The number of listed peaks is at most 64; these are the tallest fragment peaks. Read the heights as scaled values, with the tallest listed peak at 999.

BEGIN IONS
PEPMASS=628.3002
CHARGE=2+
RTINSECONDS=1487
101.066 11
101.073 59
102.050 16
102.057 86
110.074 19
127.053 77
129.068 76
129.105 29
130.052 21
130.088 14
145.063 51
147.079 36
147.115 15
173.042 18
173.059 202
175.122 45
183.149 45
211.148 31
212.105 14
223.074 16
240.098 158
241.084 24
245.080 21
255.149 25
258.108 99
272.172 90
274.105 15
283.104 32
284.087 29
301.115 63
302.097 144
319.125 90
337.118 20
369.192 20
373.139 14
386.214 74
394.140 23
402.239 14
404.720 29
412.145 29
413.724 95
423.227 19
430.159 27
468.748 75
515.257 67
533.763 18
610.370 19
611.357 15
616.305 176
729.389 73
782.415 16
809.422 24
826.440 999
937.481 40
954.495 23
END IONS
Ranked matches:
- GDEQPLTENPR [very high]
Monoisotopic mass: 1254.5840 Da
Precursor mass error: +1.4 ppm
Share of listed intensity explained: 66%
Backbone bonds with an ion: 7 of 10
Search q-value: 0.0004
Order not fixed by the main ion series: G1-E3, P10-R11
Fragment ions: 145.063 a2 | 212.105 int(NP) | 240.098 int(EQ-H2O) | 258.108 int(EQ) | 272.172 y2 | 274.105 a3 | 284.087 b3-H2O | 302.097 b3 | 369.192 y3-NH3 | 386.214 y3 | 404.720 y7-H2O(2+) | 412.145 b4-H2O | 413.724 y7(2+) | 430.159 b4 | 468.748 y8-H2O(2+) | 515.257 y4 | 533.763 y9-NH3(2+) | 616.305 y5 | 729.389 y6 | 809.422 y7-NH3 | 826.440 y7 | 937.481 y8-NH3 | 954.495 y8

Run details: Species sampled: Homo sapiens. Conditions of this sample: material: tumor tissue; clinical group: adamantinomatous craniopharyngioma. Digestion protease: trypsin. For these measurements the instrument was Q Exactive Plus and fragmentation was done by HCD.